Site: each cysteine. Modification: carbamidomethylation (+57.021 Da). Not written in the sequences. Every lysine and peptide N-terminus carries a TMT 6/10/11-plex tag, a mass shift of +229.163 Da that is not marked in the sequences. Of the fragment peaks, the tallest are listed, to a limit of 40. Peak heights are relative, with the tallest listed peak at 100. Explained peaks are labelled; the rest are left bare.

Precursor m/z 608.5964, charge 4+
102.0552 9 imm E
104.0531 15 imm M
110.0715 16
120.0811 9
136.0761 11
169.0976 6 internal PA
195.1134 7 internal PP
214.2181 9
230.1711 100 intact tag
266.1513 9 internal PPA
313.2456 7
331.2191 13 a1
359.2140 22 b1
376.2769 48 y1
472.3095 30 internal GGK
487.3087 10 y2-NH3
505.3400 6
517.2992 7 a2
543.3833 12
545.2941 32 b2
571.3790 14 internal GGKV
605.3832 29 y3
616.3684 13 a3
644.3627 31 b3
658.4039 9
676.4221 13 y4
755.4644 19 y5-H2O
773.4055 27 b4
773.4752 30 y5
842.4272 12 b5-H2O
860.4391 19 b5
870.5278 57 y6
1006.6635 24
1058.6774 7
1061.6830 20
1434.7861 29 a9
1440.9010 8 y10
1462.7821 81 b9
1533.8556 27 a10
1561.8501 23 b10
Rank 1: EWVESMGGKVPPATQK
Confidence: 0.99
Formula: C101[13C]12H182N23[15N]3O30S | Precursor error: +0.6 ppm | Explained intensity: 85% | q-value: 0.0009 | Residues the ladder does not order: G7-K9, T14-Q15

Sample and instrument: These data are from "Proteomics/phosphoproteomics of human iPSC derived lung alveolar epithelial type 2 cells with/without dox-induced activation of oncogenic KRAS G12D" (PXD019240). Sample from Homo sapiens. The sample: strain: iPSC line with NKX2-1 GFP and SFTPC tdTomato reporters; material: iPSC-derived alveolar epithelial type 2 cells; genotype: doxycycline-inducible KRAS G12D in AAVS1; extract: whole proteome; tmt mix: doxycycline vs vehicle. Digestion of the proteins employed trypsin. MS/MS acquired on Q Exactive HF-X. Fragment peaks have been charge-reduced to 1+ wherever their charge could be determined.